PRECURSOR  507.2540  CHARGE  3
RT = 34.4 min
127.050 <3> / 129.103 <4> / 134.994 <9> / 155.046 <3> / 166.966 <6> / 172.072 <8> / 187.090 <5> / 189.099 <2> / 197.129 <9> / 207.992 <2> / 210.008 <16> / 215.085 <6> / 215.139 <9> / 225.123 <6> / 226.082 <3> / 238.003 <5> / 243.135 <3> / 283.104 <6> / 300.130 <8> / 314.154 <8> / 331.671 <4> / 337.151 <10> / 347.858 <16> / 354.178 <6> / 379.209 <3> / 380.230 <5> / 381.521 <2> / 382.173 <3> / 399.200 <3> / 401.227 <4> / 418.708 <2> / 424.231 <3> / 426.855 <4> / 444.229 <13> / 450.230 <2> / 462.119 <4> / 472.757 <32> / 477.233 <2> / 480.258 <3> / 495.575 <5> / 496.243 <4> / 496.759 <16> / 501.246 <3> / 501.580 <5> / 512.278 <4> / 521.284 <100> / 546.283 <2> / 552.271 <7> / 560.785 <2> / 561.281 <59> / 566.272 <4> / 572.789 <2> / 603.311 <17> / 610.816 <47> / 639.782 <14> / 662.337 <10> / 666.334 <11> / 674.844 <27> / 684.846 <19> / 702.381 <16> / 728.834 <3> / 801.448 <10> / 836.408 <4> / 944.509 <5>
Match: GNQVERPQMTFGR (medium, 70%); else GNQVQ[Deamidated]RPQMTFGR (very low, 20%)
Different peptides fit this precursor.
Neutral mass: 1518.740 Da
Assigned peaks, taking the likeliest candidate: 379.209 (y3); 480.258 (y4); 836.408 (y7); 418.708 (y7^2); 496.759 (y8^2); 561.281 (y9^2); 610.816 (y10^2); 674.844 (y11^2); 450.230 (y11^3); 172.072 (b2); 300.130 (b3); 399.200 (b4); 552.271 (y9-H2O^2); 155.046 (b2-NH3); 283.104 (b3-NH3); 382.173 (b4-NH3); 666.334 (b6-H2O); 501.246 (p-H2O^3); 501.580 (p-NH3^3)

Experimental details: Source organism: Homo sapiens. The enzyme used for digestion was trypsin. Fragmentation | HCD.